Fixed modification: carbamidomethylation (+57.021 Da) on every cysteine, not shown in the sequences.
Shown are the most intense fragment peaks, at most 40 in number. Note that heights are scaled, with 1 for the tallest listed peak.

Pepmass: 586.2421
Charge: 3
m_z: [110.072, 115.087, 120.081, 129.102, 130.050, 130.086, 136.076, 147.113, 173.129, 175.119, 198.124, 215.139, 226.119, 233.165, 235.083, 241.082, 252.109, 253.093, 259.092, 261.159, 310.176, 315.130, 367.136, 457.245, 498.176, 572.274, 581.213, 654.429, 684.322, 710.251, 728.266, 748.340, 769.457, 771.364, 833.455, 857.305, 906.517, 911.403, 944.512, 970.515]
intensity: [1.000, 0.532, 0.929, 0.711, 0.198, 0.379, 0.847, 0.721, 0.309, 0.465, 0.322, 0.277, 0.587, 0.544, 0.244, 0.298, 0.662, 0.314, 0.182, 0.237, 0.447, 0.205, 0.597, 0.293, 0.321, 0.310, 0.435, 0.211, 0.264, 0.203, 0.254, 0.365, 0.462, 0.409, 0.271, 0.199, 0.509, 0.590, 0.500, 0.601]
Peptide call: NHDMTEEEAQDFYK
Assignment confidence: 99%
Modifications: none; Chemical formula: C74H105N19O29S; Calculated monoisotopic mass: 1755.7046 Da; Matched intensity: 58%; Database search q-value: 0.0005; Taxon: Spodoptera frugiperda; Order not shown by the fragments: N1-H2, T5-E6, A9-Q10
What each peak is: 110.072 [imm H], 120.081 [imm F], 136.076 [imm Y], 147.113 [y1], 129.102 [y1-H2O], 252.109 [b2], 367.136 [b3], 310.176 [y2], 581.213 [b5-H2O], 771.364 [y6], 130.086 [y1-NH3], 498.176 [b4], 253.093 [int(HD)], 572.274 [y4], 241.082 [int(EE-H2O)], 457.245 [y3], 728.266 [b6], 235.083 [b2-NH3], 315.130 [int(AQD)], 710.251 [b6-H2O], 857.305 [b7], 259.092 [int(EE)]

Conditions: Species listed for the study: Spodoptera frugiperda and Trichoplusia ni. Sample conditions: strain: Sf21; material: cells; extract: tryptic peptides, high pH reversed-phase prefractionated; method: MaxQuant Andromeda peak list, HCD FTMS. The proteins had been digested by trypsin. Peaks come from MaxQuant's processed lists, in which most multiply charged fragments are given as 1+.